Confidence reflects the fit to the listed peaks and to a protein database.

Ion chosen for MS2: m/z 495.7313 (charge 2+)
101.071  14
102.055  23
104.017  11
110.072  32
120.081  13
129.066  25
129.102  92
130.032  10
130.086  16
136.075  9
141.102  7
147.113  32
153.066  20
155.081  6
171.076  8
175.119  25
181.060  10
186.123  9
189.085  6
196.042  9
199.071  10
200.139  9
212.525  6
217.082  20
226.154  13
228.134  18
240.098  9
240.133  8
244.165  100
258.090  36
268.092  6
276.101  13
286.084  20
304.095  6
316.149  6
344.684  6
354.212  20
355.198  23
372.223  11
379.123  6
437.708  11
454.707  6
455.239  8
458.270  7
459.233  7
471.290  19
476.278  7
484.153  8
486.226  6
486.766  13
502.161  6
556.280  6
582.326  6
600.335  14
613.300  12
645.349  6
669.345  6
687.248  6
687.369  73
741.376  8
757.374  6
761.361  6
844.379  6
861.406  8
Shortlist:
* EC[Propionamide]SEVQPK (0.90)
Elemental formula: C40H67N11O16S; Calculated monoisotopic mass: 989.4488 Da; Precursor error: -0.8 ppm; Backbone bonds with an ion: 7 of 7; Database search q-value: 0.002; Observed mass: 989.448 Da; Order not fixed by the main ion series: none
Labelled peaks:
101.071  14 Imm-Q
102.055  23 a1+
104.017  11 unknown
110.072  32 unknown
120.081  13 unknown
129.066  25 unknown
129.102  92 y1-H2O+
130.032  10 unknown
130.086  16 y1-NH3+
136.075  9 unknown
141.102  7 unknown
147.113  32 y1+
153.066  20 unknown
155.081  6 unknown
171.076  8 unknown
175.119  25 unknown
181.060  10 unknown
186.123  9 unknown
189.085  6 unknown
196.042  9 unknown
199.071  10 unknown
200.139  9 unknown
212.525  6 unknown
217.082  20 unknown
226.154  13 y2-H2O+
228.134  18 unknown
240.098  9 unknown
240.133  8 unknown
244.165  100 y2+
258.090  36 unknown
268.092  6 unknown
276.101  13 a2+
286.084  20 b2-H2O+
304.095  6 b2+
316.149  6 int. SEV
344.684  6 unknown
354.212  20 y3-H2O+
355.198  23 y3-NH3+
372.223  11 y3+
379.123  6 unknown
437.708  11 unknown
454.707  6 unknown
455.239  8 unknown
458.270  7 unknown
459.233  7 unknown
471.290  19 y4+
476.278  7 unknown
484.153  8 unknown
486.226  6 unknown
486.766  13 unknown
502.161  6 b4-H2O+
556.280  6 unknown
582.326  6 y5-H2O+
600.335  14 y5+
613.300  12 unknown
645.349  6 unknown
669.345  6 unknown
687.248  6 unknown
687.369  73 y6+
741.376  8 unknown
757.374  6 unknown
761.361  6 unknown
844.379  6 y7-NH3+
861.406  8 y7+

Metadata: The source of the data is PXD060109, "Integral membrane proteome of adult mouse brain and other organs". Source species: Mus musculus. Conditions of this sample: genotype: wild type; material: bladder; extract: integral membrane fraction (carbonate-extracted); time: adult. The sample was digested using trypsin.